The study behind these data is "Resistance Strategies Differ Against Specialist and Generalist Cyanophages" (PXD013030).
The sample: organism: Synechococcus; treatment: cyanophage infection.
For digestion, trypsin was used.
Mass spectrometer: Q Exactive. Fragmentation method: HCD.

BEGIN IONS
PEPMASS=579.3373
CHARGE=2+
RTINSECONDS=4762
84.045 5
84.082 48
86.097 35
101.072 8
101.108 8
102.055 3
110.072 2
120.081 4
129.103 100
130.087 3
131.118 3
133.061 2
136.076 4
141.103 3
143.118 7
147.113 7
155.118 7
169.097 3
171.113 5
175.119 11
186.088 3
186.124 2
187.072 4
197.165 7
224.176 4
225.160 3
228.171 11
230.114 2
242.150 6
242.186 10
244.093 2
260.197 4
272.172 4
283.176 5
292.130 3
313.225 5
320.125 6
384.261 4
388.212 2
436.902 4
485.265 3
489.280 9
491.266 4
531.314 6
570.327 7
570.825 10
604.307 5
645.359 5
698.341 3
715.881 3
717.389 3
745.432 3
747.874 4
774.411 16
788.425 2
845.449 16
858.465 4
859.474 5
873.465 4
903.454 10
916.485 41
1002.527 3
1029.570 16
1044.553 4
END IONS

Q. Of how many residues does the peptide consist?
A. Residues: 11.

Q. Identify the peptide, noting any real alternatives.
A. KLAAGLDNVTR (confident)

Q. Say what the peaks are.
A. 84.082 imm. K-NH3 | 86.097 imm. L/I | 101.108 a1 | 175.119 y1 | 224.176 b2-H2O | 225.160 b2-NH3 | 242.150 int AGL | 242.186 b2 | 313.225 b3 | 384.261 b4 | 489.280 y4 | 570.327 parent-H2O^2 | 570.825 parent-NH3^2 | 604.307 y5 | 717.389 y6 | 774.411 y7 | 845.449 y8 | 916.485 y9 | 1029.570 y10

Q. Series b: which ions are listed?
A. b2, b3 and b4.

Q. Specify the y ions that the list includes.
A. y1, y4, y5, y6, y7, y8, y9 and y10.